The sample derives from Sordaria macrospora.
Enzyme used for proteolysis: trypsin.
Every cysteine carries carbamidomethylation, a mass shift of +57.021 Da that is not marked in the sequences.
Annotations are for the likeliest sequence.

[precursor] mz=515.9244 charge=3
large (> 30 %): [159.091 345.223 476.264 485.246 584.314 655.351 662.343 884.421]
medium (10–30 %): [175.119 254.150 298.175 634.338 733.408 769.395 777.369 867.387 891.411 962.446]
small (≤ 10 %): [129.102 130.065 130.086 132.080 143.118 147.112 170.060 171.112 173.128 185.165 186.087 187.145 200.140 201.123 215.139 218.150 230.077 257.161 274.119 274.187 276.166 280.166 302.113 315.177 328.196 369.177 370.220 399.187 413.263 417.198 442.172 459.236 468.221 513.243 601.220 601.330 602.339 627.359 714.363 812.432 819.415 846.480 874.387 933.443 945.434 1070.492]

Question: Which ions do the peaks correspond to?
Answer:
- y_1, 175.119
- y_2, 274.187
- y_3, 345.223
- y_4, 476.264
- y_5, 662.343
- y_6, 777.369
- y_7, 891.411
- y_8, 962.446
- b_3, 370.220
- b_4, 485.246
- b_5, 584.314
- b_6, 655.351
- b_7, 769.395
- b_8, 884.421
- b_9, 1070.492
- y_2-NH3, 257.161
- y_3-NH3, 328.196
- y_4-NH3, 459.236
- y_7-NH3, 874.387
- b_4-NH3, 468.221
- b_8-NH3, 867.387
- a_6, 627.359
- int VA-CO, 143.118
- int VA, 171.112
- int AN, 186.087
- int ND, 230.077
- int DW-CO, 274.119
- int DW, 302.113
- imm(W), 159.091

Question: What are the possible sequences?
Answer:
- RVNDVANDWMAVR [99%]

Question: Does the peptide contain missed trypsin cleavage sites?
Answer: 1 (after R1).

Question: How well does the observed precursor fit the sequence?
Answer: Using the theoretical m/z of 515.9245, one obtains an error of -0.3 ppm.

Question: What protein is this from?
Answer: Threonine synthase (SMACR_08873, A0A8S8ZFR0), residues 524 to 536.